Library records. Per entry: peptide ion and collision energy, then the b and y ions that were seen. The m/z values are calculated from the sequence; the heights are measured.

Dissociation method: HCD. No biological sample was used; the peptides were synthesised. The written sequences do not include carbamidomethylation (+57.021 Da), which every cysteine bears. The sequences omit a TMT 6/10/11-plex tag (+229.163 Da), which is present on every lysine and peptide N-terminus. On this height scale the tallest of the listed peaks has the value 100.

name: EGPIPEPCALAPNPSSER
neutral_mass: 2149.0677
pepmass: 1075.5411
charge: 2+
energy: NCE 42
mz_array: [175.119,304.162,359.213,391.194,416.234,478.226,513.287,575.278,626.371,689.321,786.374,852.466,857.411,970.495,1041.532,1109.550,1180.587,1201.563,1293.671,1298.616,1364.708,1427.658,1524.711,1791.869]
intensity_array: [43,5,100,7,90,4,53,26,71,3,34,25,16,7,8,3,3,3,2,30,2,2,16,2]
ion: ["y1","y2","b1","y3","b2","y4","b3","y5","b4","y6","y7","b6","y8","y9","y10","b8","b9","y11","b10","y12","b11","y13","y14","y17"]

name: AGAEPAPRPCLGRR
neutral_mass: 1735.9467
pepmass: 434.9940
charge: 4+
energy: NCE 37
mz_array: [175.119,301.207,337.859,358.229,379.708,393.889,429.266,490.280,506.285,541.804,558.308,590.330,655.361,661.356,690.370,718.881,726.398,758.409]
intensity_array: [75,10,9,46,11,50,97,3,49,17,100,30,5,3,3,6,2,6]
ion: ["y1","b1","y8(3+)","b2","y6(2+)","y10(3+)","b3","b8(2+)","y8(2+)","y9(2+)","b4","y10(2+)","b5","y5","y12(2+)","y13(2+)","b6","y6"]

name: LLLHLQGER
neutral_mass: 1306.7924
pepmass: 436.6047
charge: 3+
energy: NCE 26
mz_array: [175.119,301.666,343.254,353.744,361.183,370.196,410.286,426.738,456.338,474.316,483.280,489.242,502.826,567.348,569.422,602.326,706.481,739.385,819.565,852.469]
intensity_array: [20,7,6,87,24,23,16,1,27,12,3,65,4,12,100,76,18,8,2,1]
ion: ["y1","y5(2+)","b1","b4(2+)","y3","y6(2+)","b5(2+)","y7(2+)","b2","b6(2+)","y8(2+)","y4","b7(2+)","b8(2+)","b3","y5","b4","y6","b5","y7"]